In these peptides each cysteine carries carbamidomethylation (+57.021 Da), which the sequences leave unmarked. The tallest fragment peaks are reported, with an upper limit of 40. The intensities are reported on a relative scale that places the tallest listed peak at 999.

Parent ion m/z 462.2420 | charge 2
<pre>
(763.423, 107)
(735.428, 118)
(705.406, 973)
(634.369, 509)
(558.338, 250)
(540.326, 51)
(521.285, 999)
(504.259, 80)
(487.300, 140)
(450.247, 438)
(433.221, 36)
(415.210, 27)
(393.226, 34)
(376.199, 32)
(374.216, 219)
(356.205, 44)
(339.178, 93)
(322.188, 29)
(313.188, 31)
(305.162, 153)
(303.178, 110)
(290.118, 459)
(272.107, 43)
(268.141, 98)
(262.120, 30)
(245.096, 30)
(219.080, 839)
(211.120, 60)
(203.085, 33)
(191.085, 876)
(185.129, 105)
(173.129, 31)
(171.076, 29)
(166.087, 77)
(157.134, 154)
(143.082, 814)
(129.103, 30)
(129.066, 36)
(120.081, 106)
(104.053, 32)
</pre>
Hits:
1. SMALAGARF	0.99
Mods: none; Chemical formula: C40H66N12O11S; Precursor error: -0.0 ppm; Matched intensity: 74%; Bond coverage: 7 of 8; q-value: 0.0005; From protein: Malate dehydrogenase, mitochondrial (mdh-2, O02640); Location: 254-262
Matched peaks: y1 +F = 166.087, y2 +R = 322.188, y3 +A = 393.226, y4 +G = 450.247, y5 +A = 521.285, y6 +L = 634.369, y7 +A = 705.406, b2 +SM = 219.080, b3 +A = 290.118, y2-NH3 = 305.162, y3-NH3 = 376.199, y4-NH3 = 433.221, y5-NH3 = 504.259, b3-H2O = 272.107, a2 = 191.085, a3 = 262.120, AG internal = 129.066, AL-CO internal = 157.134, AL internal = 185.129, MA internal = 203.085, ALAG internal = 313.188, AGAR internal = 356.205, immonium M = 104.053, immonium F = 120.081

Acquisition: Sample origin: Caenorhabditis elegans. Experimental condition: strain: syp-4::ha(ie29); gfp::cosa-1(meIs8); genotype: HA-tagged SYP-4, GFP-tagged COSA-1; material: meiotic nuclei from germline; time: young adult (48 hours after L1); medium: peptone-enriched nematode growth medium with E. coli OP50; treatment: bait: anti-HA antibody (SYP-4::HA); extract: anti-HA immunoprecipitation, in-gel digestion. Proteolysis was carried out with chymotrypsin.